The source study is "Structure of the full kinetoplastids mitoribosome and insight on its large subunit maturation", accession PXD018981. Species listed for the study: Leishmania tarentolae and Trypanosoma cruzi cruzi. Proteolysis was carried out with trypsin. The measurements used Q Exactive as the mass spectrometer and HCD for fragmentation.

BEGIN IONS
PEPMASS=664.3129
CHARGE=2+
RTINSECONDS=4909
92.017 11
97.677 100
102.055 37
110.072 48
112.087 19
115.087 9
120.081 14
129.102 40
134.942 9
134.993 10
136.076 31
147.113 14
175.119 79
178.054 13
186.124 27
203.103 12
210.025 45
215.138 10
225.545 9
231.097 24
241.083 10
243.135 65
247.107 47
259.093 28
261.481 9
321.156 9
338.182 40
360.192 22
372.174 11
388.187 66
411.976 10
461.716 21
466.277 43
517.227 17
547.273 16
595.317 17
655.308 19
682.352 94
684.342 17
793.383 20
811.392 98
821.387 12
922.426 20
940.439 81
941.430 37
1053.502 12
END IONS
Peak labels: 175.12 = y1 +R, 338.18 = y2 +Y, 466.28 = y3 +K, 595.32 = y4 +E, 682.35 = y5 +S, 811.39 = y6 +E, 940.44 = y7 +E, 388.19 = b3 +[Gln->pyro-Glu]-QYL, 517.23 = b4 +E, 321.16 = y2-NH3, 793.38 = y6-H2O, 922.43 = y7-H2O, 461.72 = y7-H2O++, 247.11 = a2, 360.19 = a3, 655.31 = parent-H2O++, 215.14 = LE-CO internal, 231.10 = EE-CO internal, 241.08 = EE-H2O internal, 243.14 = LE internal, 259.09 = EE internal, 372.17 = LEE internal, 102.06 = imm. E, 112.09 = imm. R-NH3, 136.08 = imm. Y
Interpretation: [Gln->pyro-Glu]-QYLEESEKYR (confident)
PTMs: cyclisation to pyroglutamate on the N-terminus
Error: +1.5 ppm
Cleavages seen: 7 of 9
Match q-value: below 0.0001
From protein: Ribosomal protein L11, putative (LtaPh_2722900, A0A640KJI4)
Protein positions: 209-218
Measured neutral mass: 1326.611 Da
Residues the ladder does not order: Q1-L3